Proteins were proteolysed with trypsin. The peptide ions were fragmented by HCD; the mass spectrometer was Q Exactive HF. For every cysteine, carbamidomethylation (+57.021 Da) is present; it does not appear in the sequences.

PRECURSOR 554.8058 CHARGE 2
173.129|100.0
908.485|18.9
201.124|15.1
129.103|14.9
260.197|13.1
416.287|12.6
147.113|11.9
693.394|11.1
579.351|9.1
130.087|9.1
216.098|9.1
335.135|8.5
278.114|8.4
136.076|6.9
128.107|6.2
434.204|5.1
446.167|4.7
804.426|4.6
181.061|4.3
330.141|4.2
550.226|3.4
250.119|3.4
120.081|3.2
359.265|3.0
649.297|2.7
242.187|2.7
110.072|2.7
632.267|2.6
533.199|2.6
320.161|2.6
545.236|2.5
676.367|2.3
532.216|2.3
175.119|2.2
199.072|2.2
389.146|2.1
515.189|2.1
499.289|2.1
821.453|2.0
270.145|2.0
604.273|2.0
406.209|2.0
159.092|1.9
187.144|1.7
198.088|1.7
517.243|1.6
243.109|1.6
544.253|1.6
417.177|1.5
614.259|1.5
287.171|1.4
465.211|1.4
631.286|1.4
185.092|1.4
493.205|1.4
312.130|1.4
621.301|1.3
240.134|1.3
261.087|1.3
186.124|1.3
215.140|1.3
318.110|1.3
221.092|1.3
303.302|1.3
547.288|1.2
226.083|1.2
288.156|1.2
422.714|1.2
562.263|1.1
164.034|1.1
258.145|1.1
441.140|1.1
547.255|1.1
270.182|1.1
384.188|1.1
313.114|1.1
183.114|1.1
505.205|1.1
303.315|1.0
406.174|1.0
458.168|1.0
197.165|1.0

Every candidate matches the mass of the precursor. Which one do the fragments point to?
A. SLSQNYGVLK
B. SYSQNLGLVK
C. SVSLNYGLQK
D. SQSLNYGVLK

A fits best.

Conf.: near certain
Interpreted peaks: 129.103 [y1-H2O], 130.087 [y1-NH3], 136.076 [immonium Y], 147.113 [y1], 173.129 [a2], 183.114 [b2-H2O], 198.088 [internal SQ-H2O], 201.124 [b2], 216.098 [internal SQ], 221.092 [internal YG], 242.187 [y2-H2O], 243.109 [internal QN], 250.119 [internal NY-CO], 260.197 [y2], 270.145 [b3-H2O], 270.182 [internal GVL], 278.114 [internal NY], 288.156 [b3], 312.130 [internal SQN-H2O], 320.161 [internal YGV], 330.141 [internal SQN], 335.135 [internal NYG], 359.265 [y3], 406.174 [internal QNY], 416.287 [y4], 434.204 [internal NYGV], 493.205 [internal SQNY], 579.351 [y5], 676.367 [y6-NH3], 693.394 [y6], 804.426 [y7-NH3], 821.453 [y7], 908.485 [y8]